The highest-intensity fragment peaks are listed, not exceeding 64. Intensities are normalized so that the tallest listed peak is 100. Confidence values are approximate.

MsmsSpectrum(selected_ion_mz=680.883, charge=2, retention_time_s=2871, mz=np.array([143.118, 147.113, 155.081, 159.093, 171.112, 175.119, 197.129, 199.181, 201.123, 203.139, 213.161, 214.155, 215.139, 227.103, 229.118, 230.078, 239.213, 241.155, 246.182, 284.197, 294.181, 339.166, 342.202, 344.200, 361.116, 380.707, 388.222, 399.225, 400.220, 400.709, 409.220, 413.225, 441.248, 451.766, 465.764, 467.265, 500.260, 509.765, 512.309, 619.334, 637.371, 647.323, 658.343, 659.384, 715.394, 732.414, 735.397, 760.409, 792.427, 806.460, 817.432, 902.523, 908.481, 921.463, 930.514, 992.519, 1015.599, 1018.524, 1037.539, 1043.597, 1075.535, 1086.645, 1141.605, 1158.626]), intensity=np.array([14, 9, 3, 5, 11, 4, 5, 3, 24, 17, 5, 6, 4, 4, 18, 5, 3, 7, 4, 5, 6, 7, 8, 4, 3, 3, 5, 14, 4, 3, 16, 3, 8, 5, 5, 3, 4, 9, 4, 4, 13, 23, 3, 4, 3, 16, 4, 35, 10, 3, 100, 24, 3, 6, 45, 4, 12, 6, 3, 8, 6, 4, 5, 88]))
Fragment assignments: 203.14 y(2) +IA, 413.23 b(4), 500.26 b(5) +S, 647.32 b(6) +F, 760.41 b(7) +I, 380.71 b(7)++, 817.43 b(8) +G, 409.22 b(8)++, 930.51 b(9) +I, 465.76 b(9)++, 1043.60 b(10) +L, 1158.63 b(11) +D, 400.71 b(8)-NH3++, 1141.61 b(11)-NH3, 619.33 a(6), 732.41 a(7), 902.52 a(9), 1015.60 a(10), 143.12 int(IG-CO), 171.11 int(IG), 201.12 int(LD-CO), 229.12 int(LD), 284.20 int(IGI), 342.20 int(ILD), 399.23 int(GILD)
Best candidate: RQGASFIGILDIA (0.50); or RQGASFLGILDIA (0.50)
I/L variants: identical fragment masses.
Observed mass: 1359.751 Da

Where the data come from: The specimen is from Homo sapiens. Conditions of this sample: strain: HEK293T; material: cells; genotype: overexpression of GFP-USF2; treatment: GFP-Trap pull-down (bait GFP-USF2); extract: GFP-Trap eluate. The sample was digested using trypsin. Tandem mass spectra were obtained on Orbitrap Exploris 240 by means of HCD fragmentation.